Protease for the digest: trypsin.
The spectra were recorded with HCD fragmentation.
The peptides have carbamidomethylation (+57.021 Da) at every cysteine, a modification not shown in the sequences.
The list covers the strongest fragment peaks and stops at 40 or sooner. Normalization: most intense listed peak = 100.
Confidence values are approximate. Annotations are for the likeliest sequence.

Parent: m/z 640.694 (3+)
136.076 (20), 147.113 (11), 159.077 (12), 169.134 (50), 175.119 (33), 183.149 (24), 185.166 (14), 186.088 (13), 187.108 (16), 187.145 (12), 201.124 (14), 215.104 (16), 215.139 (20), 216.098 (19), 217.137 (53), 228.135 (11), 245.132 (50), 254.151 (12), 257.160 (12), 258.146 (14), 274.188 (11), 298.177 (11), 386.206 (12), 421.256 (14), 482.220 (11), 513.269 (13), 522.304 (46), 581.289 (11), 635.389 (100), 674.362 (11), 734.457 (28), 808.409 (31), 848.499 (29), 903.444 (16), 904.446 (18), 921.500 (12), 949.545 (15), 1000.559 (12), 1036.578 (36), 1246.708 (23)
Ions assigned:
- 635.389: y(5)
- 217.137: a(2)
- 245.132: b(2)
- 522.304: y(4)
- 1036.578: y(9)
- 175.119: y(1)
- 848.499: y(7)
- 734.457: y(6)
- 1246.708: y(11)
- 215.139: IT internal
- 216.098: TN internal
- 949.545: y(8)
- 421.256: y(3)
- 201.124: LS internal
- 513.269: PLSTN internal
- 159.077: TG internal
- 187.145: IT-CO internal
- 257.160: y(2)-NH3
- 298.177: PLS internal
- 274.188: y(2)
Matches:
1. LMITGSAPLSTNVLTFVR [99%]
Molecular formula: C86H146N22O25S
Theoretical neutral mass: 1919.0550 Da
Share of listed intensity explained: 62%
Cleavages seen: 11 of 17